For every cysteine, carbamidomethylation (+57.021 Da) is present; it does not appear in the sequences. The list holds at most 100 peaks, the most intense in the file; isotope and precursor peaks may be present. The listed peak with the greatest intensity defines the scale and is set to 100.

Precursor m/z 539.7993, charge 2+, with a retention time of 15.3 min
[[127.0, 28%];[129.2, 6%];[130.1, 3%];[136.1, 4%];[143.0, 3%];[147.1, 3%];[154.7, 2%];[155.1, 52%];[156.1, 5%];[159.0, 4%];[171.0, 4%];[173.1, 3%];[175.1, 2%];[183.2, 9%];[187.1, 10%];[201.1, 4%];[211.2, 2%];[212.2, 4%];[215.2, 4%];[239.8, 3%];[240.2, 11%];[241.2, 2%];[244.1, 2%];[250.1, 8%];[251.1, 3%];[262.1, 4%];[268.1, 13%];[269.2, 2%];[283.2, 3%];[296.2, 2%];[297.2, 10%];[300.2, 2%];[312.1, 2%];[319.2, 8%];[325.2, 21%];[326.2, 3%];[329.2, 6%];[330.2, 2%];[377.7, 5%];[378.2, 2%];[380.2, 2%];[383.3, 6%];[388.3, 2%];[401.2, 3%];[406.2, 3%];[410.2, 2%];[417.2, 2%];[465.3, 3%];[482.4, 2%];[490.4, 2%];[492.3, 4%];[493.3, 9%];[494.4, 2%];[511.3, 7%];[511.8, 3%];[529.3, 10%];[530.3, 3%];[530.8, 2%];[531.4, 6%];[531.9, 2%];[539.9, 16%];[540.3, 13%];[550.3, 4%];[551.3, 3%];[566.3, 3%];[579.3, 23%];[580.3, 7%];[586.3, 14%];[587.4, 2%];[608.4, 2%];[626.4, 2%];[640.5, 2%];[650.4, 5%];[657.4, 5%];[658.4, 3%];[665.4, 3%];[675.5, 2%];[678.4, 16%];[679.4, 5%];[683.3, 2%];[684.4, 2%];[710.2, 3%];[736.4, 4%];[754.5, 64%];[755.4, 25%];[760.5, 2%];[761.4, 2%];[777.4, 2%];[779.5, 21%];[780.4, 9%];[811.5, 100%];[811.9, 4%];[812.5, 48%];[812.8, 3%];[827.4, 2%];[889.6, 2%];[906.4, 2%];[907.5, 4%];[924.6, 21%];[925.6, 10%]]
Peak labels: {"147.1": "y1", "262.1": "y2", "319.2": "y3", "529.3": "y5", "586.3": "y6", "657.4": "y7", "754.5": "y8", "811.5": "y9", "924.6": "y10", "155.1": "b2", "268.1": "b3", "325.2": "b4", "493.3": "b6", "550.3": "b7", "760.5": "b9", "129.2": "y1-H2O", "244.1": "y2-H2O", "736.4": "y8-H2O", "907.5": "y10-NH3", "250.1": "b3-H2O", "127.0": "a2", "240.2": "a3", "297.2": "a4", "465.3": "a6", "494.4": "b6 iso1", "530.3": "y5 iso1", "587.4": "y6 iso1", "658.4": "y7 iso1", "755.4": "y8 iso1", "925.6": "y10 iso1"}
Top hit: GPIGPAGPLGDK
Est. probability: 0.99
Formula: C48H79N13O15; Calculated monoisotopic mass: 1077.5819 Da; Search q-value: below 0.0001; Protein match: Collagen triple helix repeat (Nmar_0682, A9A489); Neutral mass: 1077.584 Da; Order not fixed by the main ion series: G1-P2, P8-L9

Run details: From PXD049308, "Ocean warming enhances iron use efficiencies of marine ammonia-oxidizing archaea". The sample under study is from Nitrosopumilus maritimus SCM1. Mid-exponential cells; proteins extracted by modified bead-beating method, trypsin digested; LC-MS/MS on Dionex nanoLC coupled to Thermo Orbitrap Fusion. Experimental condition: strain: SCM1; material: whole cells; medium: trace metal clean medium with 1 mM ammonia. Enzymatic digestion was performed using trypsin. Note that the instrument was Orbitrap Fusion. Expect fragment mass errors of up to 0.5 m/z.